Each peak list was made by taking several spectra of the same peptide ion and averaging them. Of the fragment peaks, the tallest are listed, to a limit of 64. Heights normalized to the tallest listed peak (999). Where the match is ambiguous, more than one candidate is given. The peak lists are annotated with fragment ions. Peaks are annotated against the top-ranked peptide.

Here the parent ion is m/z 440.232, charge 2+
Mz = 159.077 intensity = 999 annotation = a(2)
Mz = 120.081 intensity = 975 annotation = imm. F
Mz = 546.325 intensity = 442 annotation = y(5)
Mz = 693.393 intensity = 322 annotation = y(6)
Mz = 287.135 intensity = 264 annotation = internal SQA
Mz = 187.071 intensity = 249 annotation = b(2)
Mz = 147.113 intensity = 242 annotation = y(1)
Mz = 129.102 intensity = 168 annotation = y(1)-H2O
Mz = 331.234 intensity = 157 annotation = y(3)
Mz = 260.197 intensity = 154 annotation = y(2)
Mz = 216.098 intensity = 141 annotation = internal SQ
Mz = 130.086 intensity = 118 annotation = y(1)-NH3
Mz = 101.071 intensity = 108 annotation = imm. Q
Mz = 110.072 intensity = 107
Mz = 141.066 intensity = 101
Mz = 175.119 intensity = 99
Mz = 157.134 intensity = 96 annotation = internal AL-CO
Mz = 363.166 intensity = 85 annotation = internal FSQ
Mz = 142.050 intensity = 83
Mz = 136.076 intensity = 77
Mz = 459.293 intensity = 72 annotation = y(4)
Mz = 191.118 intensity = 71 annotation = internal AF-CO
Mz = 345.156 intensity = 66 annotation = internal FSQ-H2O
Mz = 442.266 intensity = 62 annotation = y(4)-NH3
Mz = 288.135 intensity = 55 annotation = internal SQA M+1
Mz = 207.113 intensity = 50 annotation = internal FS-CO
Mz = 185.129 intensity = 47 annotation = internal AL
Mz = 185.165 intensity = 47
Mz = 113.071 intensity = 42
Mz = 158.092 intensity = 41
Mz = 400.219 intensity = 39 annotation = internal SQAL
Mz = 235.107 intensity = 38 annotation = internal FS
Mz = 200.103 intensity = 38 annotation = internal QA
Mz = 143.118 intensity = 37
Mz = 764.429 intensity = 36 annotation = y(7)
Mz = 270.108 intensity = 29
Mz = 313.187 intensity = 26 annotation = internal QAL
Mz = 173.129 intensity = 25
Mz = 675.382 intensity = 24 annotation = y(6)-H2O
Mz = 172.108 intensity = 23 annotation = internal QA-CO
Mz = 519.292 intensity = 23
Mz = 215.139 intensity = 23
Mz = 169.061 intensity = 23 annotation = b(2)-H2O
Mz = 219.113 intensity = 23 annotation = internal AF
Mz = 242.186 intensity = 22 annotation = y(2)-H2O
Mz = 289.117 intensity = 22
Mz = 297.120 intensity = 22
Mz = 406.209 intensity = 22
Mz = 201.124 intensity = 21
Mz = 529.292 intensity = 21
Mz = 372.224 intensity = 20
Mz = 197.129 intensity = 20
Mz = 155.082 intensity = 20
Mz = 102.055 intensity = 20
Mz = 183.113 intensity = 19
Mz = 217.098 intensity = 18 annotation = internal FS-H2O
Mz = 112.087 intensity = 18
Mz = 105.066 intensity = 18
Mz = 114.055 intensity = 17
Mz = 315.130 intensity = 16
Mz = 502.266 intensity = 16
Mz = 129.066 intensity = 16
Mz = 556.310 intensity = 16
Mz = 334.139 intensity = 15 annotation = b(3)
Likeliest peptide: N[Deamidated]AFSQALK
Confidence: 0.99
PTMs: deamidation on N1 | Molecular formula: C39H62N10O13 | Theoretical neutral mass: 878.4498 Da | Explained intensity: 83% | From protein: D-tagatose-1,6-bisphosphate aldolase subunit GatY (gatY, P0C8J6) | Protein positions: 237-244 | Residues whose order the peaks leave open: none

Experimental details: The sample was sourced from Escherichia coli. The data were collected using HCD fragmentation.